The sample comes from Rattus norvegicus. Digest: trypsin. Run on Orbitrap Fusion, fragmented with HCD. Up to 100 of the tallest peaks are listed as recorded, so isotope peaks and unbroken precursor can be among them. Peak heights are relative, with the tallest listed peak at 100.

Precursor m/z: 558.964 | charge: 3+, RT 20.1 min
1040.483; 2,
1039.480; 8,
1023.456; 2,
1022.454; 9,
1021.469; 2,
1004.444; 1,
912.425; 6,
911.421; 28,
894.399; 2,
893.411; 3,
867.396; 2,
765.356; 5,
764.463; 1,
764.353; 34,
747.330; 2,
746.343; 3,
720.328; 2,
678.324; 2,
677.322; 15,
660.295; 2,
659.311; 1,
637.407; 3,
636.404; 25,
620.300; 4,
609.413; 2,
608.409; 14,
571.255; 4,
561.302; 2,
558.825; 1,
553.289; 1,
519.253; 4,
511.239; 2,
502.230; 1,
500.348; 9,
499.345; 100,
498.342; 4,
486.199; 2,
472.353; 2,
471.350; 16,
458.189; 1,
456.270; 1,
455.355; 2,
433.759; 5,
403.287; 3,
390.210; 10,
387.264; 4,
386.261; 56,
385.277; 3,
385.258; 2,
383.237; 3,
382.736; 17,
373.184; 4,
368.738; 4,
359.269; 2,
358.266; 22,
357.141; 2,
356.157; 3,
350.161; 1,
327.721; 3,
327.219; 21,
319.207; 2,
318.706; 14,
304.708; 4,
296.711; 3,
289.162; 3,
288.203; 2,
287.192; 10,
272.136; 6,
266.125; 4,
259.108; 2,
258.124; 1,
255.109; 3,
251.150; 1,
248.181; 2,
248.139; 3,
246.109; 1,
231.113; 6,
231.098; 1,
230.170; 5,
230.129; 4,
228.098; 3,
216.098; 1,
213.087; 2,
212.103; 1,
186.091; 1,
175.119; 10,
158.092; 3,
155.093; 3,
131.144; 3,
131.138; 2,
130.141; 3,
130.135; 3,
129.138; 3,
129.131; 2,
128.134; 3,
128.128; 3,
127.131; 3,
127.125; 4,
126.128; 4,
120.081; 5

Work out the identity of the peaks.
* 120.081 = F immonium
* 126.128 = tag reporter
* 127.125 = tag reporter
* 127.131 = tag reporter
* 128.128 = tag reporter
* 128.134 = tag reporter
* 129.131 = tag reporter
* 129.138 = tag reporter
* 130.135 = tag reporter
* 130.141 = tag reporter
* 131.138 = tag reporter
* 131.144 = tag reporter
* 158.092 = y1-17
* 175.119 = y1
* 213.087 = int(TE-18)
* 216.098 = int(TN)
* 228.098 = int(SGT-18)
* 230.170 = tag ion
* 231.098 = int(TE)
* 246.109 = int(SGT)
* 251.150 = int(LH)
* 266.125 = int(HQ)
* 272.136 = y2-17
* 287.192 = b1
* 289.162 = y2
* 318.706 = b4^2+
* 319.207 = b4^2+ M+1
* 358.266 = a2
* 359.269 = a2 M+1
* 373.184 = y3-17
* 382.736 = b5^2+
* 383.237 = b5^2+ M+1
* 386.261 = b2
* 387.264 = b2 M+1
* 390.210 = y3
* 456.270 = b6^2+
* 471.350 = a3
* 472.353 = a3 M+1
* 499.345 = b3
* 500.348 = b3 M+1
* 502.230 = y4-17
* 511.239 = y9-18^2+
* 519.253 = y4
* 553.289 = prec-17^3+
* 608.409 = a4
* 609.413 = a4 M+1
* 620.300 = y5
* 636.404 = b4
* 637.407 = b4 M+1
* 659.311 = y6-18
* 660.295 = y6-17
* 677.322 = y6
* 678.324 = y6 M+1
* 746.343 = y7-18
* 747.330 = y7-17
* 764.353 = y7
* 764.463 = b5
* 765.356 = y7 M+1
* 893.411 = y8-18
* 894.399 = y8-17
* 911.421 = y8
* 912.425 = y8 M+1
* 1021.469 = y9-18
* 1022.454 = y9-17
* 1023.456 = y9-17 M+1
* 1039.480 = y9
* 1040.483 = y9 M+1

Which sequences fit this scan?
[TMT6plex]-GVLHQFSGTETNR (confident)